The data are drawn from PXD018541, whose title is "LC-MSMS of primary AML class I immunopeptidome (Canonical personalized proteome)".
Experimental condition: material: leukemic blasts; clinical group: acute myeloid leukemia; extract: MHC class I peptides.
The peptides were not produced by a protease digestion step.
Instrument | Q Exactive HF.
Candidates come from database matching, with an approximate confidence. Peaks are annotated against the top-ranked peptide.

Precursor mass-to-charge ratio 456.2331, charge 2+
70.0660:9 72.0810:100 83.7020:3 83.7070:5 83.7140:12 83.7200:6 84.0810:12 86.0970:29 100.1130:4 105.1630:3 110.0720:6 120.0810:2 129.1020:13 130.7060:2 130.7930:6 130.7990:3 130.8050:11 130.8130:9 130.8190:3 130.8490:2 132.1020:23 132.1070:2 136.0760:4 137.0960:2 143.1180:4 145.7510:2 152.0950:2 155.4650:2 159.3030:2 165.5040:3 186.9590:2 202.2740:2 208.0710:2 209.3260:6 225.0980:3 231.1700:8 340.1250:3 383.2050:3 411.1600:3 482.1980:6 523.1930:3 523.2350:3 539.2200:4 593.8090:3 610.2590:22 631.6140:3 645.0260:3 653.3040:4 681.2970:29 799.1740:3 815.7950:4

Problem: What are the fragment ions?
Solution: 72.0810 (imm V), 86.0970 (imm L/I), 110.0720 (imm H), 132.1020 (y1), 225.0980 (b2), 231.1700 (y2), 340.1250 (b3), 411.1600 (b4), 482.1980 (b5), 539.2200 (b6), 610.2590 (b7), 653.3040 (a8), 681.2970 (b8)

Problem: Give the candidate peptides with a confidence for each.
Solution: SHDAAGAAVL (secure)